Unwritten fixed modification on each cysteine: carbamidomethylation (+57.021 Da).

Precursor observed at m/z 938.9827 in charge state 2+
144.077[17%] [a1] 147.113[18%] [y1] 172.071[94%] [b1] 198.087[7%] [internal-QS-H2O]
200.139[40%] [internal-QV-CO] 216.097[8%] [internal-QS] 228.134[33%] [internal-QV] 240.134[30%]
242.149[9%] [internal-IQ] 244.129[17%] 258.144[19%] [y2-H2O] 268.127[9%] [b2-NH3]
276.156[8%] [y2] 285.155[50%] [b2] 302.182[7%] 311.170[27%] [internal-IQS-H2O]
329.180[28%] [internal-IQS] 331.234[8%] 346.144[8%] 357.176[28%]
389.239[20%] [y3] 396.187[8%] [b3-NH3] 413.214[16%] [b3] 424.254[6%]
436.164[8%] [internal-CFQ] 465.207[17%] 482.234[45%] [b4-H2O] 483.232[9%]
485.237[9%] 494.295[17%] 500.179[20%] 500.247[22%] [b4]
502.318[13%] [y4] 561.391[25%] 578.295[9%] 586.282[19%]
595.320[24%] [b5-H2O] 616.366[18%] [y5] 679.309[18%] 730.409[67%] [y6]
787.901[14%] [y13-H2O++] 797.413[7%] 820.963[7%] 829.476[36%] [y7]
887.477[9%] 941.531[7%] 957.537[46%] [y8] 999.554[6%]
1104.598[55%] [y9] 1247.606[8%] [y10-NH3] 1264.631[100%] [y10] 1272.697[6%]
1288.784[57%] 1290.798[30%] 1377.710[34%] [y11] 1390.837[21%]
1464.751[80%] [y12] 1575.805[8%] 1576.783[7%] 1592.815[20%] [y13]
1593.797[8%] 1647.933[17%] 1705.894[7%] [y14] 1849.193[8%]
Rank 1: [Carbamyl]-QIQSLCFQVNNLLEK
Assignment confidence: almost certain
Modifications: carbamylation on the N-terminus; Calculated monoisotopic mass: 1875.9513 Da; Error: -0.2 ppm; Matched intensity: 69%; Cleavages seen: 14 of 14; Protein match: COP9 signalosome complex subunit 4 (COPS4, Q9BT78); Residues: 373-387; Species: Homo sapiens; Measured neutral mass: 1875.951 Da; Residues whose order the peaks leave open: none

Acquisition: The analysed material came from Homo sapiens. Recorded for this sample: strain: NB4; material: cells; medium: RPMI-1640; method: label-free nanoLC-MS/MS, Q Exactive, Top10 HCD. Protease for the digest: trypsin. Fragmentation | HCD.